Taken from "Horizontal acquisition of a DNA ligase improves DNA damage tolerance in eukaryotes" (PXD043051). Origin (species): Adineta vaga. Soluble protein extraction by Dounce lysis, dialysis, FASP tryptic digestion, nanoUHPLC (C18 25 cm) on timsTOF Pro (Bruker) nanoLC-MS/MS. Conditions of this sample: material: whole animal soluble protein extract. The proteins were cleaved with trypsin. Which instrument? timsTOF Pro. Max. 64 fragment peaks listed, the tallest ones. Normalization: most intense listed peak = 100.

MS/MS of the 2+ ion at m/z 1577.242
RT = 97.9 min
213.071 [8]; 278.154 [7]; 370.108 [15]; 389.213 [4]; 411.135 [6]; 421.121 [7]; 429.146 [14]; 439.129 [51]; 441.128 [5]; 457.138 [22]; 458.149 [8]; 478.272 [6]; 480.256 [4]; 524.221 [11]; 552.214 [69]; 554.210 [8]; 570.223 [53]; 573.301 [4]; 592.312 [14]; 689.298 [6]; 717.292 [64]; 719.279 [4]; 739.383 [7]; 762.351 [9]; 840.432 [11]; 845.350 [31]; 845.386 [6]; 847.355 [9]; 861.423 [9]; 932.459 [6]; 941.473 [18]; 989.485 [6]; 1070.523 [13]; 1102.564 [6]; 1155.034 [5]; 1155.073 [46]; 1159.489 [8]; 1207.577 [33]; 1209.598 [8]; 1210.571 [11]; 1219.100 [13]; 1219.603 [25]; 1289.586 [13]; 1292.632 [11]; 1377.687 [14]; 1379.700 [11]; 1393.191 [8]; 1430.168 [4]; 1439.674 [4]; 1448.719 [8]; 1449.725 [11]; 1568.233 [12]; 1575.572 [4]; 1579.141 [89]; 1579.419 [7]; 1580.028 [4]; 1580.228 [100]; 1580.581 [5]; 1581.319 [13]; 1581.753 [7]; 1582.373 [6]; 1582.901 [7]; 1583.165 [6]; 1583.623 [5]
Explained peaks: 213.07 -> a2; 278.15 -> y2; 370.11 -> b3; 429.15 -> a4; 439.13 -> b4-H2O; 457.14 -> b4; 478.27 -> y4; 552.21 -> b5-H2O; 570.22 -> b5; 592.31 -> y5; 689.30 -> a6; 717.29 -> b6; 739.38 -> y6; 840.43 -> y7; 845.35 -> b7; 941.47 -> y8; 989.49 -> y18++; 1070.52 -> y9; 1155.07 -> y21++; 1159.49 -> b10-NH3; 1207.58 -> y10; 1210.57 -> y22-NH3++; 1219.10 -> y22++; 1219.60 -> y22++ M+1; 1289.59 -> b11; 1292.63 -> y23++; 1377.69 -> y12; 1430.17 -> b26-NH3++; 1448.72 -> y13; 1449.73 -> y13 M+1; 1568.23 -> p-H2O++
Matches:
#1 C(pyrocam)PESLFQPSFLGMEVAGIHETTFNSIMK, 0.70
#2 other, 0.30
Precursor neutral mass: 3152.469 Da